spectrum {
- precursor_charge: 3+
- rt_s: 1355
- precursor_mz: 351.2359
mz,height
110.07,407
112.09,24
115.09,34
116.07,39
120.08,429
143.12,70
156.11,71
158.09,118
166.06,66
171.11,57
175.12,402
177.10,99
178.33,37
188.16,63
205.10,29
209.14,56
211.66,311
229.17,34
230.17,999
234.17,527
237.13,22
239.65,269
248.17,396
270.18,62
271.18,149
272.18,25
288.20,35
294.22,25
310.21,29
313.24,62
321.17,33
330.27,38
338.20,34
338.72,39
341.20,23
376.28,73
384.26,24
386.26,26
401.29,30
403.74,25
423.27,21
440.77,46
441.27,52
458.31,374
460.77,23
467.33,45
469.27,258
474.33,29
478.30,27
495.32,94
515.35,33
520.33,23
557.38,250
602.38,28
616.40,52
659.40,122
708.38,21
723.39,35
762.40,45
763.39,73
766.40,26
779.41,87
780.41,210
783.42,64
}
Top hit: K[TMT6plex]HVGLLR
Assignment confidence: likely, 75%
Could also be: [TMT6plex]-KHVGLLR - unlikely, 10%
Same sequence; the site is what is uncertain.
Protein's organism: Homo sapiens | Measured neutral mass: 1050.686 Da
Labelled peaks (top candidate): Imm-H (110.07), Imm-R-NH3 (112.09), y1-NH3 (158.09), y1 (175.12), intact tag (230.17), b2-NH3 2+ (239.65), b2 2+ (248.17), internal-VGL (270.18), y2-NH3 (271.18), y2 (288.20), a1 (330.27), y3-NH3 (384.26), y3 (401.29), y4 (458.31), a2 (467.33), b2-NH3 (478.30), b2 (495.32), y5 (557.38)

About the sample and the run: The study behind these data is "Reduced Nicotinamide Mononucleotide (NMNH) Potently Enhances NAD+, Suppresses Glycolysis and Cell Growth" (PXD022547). Organism of origin: Homo sapiens. Sample conditions: material: cultured cells. Cleavage enzyme: trypsin. Mass spectrometer: Orbitrap Fusion Lumos. Fragmentation method: HCD.